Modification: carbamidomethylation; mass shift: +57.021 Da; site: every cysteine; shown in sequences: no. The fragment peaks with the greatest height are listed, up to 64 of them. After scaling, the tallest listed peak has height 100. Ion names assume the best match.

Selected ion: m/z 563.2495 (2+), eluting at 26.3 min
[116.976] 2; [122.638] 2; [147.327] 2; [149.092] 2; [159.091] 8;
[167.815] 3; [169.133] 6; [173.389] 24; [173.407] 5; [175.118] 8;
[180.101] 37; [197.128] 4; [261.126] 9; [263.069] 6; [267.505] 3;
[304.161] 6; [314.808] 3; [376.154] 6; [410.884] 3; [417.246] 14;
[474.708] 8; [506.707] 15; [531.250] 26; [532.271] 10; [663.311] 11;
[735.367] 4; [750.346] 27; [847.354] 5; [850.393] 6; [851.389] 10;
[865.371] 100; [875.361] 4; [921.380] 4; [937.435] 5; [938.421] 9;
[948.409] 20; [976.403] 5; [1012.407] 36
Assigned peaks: y1 +R (175.118); y2 +E (304.161); y3 +L (417.246); y4 +D (532.271); y5 +M (663.311); y6 +S (750.346); y7 +D (865.371); y8 +M[Oxidation] (1012.407); y8²⁺ (506.707); b2 +IM[Oxidation] (261.126); b3 +D (376.154); y7-H2O (847.354); y8-CH4SO (948.409); y8-CH4SO²⁺ (474.708); b2-CH4SO (197.128); precursor-CH4SO²⁺ (531.250); internal M[Oxidation]D (263.069)
ID: IM[Oxidation]DSMDLER
Certainty: confident, 99%
Molecular formula: C44H76N12O18S2 | Mass error: +0.2 ppm | Bond coverage: 8 of 8 | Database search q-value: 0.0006 | Source protein: Large ribosomal subunit assembly factor BipA (typA, A0A0D8FY38) | Position in protein: 42-50 | Taxon: Ferrimicrobium acidiphilum

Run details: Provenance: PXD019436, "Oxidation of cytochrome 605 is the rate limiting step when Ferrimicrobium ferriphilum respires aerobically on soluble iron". Origin (species): Ferrimicrobium acidiphilum DSM 19497. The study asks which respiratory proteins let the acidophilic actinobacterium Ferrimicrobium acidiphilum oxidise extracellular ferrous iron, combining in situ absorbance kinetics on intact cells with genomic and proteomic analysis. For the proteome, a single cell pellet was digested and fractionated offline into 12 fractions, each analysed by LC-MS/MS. Recorded for this sample: run type: fraction series; strain: DSM 19497; material: cells; fraction: basic reverse phase fraction 03. Protease: trypsin. Fragmentation: HCD; instrument: Orbitrap Fusion.